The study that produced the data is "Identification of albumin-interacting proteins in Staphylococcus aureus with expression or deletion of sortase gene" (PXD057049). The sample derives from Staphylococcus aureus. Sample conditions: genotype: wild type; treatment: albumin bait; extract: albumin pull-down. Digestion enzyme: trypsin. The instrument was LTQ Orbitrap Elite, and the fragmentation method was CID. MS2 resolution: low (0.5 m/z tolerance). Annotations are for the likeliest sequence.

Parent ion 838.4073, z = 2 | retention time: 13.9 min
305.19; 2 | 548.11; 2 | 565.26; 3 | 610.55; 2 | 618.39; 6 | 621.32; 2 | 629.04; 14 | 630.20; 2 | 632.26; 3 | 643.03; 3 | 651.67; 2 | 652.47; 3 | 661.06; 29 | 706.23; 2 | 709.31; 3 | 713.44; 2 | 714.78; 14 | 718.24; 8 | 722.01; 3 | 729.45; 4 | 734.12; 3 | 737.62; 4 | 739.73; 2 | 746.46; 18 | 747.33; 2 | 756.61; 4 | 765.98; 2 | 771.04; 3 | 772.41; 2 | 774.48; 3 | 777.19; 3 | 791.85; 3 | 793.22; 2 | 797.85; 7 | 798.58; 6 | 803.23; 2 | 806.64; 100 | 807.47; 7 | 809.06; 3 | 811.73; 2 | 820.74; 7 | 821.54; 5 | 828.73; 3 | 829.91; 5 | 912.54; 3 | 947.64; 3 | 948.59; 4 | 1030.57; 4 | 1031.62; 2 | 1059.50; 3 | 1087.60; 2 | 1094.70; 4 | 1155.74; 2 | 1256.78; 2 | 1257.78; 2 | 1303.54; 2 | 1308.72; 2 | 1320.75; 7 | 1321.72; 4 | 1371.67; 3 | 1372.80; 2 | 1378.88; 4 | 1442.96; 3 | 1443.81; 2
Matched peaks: 305.19 [y3 +ASK]; 618.39 [y6 +NAQ]; 947.64 [y9 +SNK]; 1094.70 [y10 +M[Oxidation]]; 1320.75 [y12 +PE]; 661.06 [y12^2]; 1371.67 [b13]; 798.58 [b8-H2O]; 912.54 [b9-H2O]; 1030.57 [a10]; 746.46 [y7 or y14^2]; 1321.72 [y12+i]; 1372.80 [b13+i]
Possible identities:
- ALGNPEM[Oxidation]SNKNAQASK (prob. 0.99)
Mods: oxidation on M7
Elemental formula: C67H114N22O26S
Precursor mass error: +0.3 ppm
Cleavages seen: 5 of 15
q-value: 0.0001
Source protein: ATP-dependent Clp protease ATP-binding subunit ClpC (clpC, Q99W78)
Location: 141-156
Observed mass: 1674.800 Da